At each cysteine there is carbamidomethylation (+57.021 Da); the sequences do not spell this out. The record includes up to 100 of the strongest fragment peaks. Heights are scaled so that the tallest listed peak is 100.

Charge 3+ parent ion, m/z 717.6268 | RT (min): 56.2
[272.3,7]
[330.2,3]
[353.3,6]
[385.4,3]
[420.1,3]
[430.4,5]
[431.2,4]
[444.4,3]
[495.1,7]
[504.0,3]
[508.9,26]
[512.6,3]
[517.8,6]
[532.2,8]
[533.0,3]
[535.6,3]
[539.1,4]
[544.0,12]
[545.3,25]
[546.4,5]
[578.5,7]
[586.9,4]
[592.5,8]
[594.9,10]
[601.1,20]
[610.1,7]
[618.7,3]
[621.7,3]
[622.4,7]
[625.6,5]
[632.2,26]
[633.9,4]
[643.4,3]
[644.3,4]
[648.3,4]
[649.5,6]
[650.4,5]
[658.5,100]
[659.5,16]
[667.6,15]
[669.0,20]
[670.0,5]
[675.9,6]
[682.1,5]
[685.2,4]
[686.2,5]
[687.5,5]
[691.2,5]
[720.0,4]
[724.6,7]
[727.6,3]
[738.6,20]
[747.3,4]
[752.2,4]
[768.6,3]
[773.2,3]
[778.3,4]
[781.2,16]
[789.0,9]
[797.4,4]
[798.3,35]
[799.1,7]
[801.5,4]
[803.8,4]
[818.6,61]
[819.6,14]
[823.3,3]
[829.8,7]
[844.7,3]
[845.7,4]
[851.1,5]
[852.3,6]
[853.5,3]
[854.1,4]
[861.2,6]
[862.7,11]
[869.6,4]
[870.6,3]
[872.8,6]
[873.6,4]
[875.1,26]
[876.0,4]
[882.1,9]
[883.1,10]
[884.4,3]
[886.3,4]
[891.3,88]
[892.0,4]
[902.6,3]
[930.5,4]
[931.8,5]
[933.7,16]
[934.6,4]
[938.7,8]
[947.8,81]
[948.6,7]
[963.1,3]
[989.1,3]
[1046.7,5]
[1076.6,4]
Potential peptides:
#1 EQLGEFYEALDCLCIPR + a calcium ion in place of two protons (+37.947 Da) (site open) [0.90]
Neutral mass: 2149.859 Da
Matched peaks:
mz,ion
272.3,y2
385.4,y3
508.9,b8-H2O++
545.3,y4
546.4,y4 isotope
601.1,b10-H2O++
658.5,y5
659.5,y5 isotope
667.6,b11++
738.6,b12-H2O++
789.0,y12-H2O++
798.3,y12++
818.6,y6
819.6,y6 isotope
862.7,y13++
875.1,b14-H2O++
882.1,y14-H2O++
891.3,y14++
933.7,y7
934.6,y7 isotope
947.8,y15++
1046.7,y8

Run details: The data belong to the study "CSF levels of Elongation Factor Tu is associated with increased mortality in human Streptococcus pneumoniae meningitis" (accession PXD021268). This sample is of Homo sapiens origin. Peptides were produced with trypsin as the protease. For these measurements the instrument was LTQ Orbitrap and fragmentation was done by CID. Fragment m/z values are accurate only to about 0.5.